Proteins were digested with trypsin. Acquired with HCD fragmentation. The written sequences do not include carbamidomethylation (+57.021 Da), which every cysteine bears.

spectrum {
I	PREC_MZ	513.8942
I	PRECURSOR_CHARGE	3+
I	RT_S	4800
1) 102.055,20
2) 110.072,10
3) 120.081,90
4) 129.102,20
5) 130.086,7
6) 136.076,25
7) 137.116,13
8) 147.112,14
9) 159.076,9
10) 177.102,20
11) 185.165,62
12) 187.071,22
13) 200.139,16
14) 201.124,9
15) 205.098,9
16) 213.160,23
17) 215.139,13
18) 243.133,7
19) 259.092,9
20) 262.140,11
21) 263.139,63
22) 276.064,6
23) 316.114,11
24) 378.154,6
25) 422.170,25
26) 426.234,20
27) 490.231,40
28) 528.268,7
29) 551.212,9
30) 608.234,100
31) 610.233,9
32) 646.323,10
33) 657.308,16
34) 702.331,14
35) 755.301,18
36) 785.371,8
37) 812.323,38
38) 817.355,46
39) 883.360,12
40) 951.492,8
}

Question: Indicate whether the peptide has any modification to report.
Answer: No, nothing to report.

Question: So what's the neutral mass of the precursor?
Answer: 1538.661 Da, which is the difference m/z − 1.00728 multiplied by 3.

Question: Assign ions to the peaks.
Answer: 102.055 imm. E, 120.081 imm. F, 129.102 y1-H2O, 130.086 y1-NH3, 147.112 y1, 159.076 int GE-CO, 177.102 int GF-CO, 185.165 a2, 187.071 int GE, 205.098 int GF, 213.160 b2, 259.092 int EE, 262.140 y2, 276.064 int CD, 316.114 int GEE, 378.154 y6(2+), 422.170 y3, 528.268 b5, 551.212 y4, 608.234 y5, 657.308 b6, 755.301 y6, 785.371 b8, 812.323 y7, 883.360 y8

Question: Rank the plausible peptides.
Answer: LVGEEEAGFGECDK
Certainty: very strong, 99%
Competing matches: n/a

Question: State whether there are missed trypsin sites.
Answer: The peptide contains none.

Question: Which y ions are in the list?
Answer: y1, y2, y3, y4, y5, y6, y7 and y8.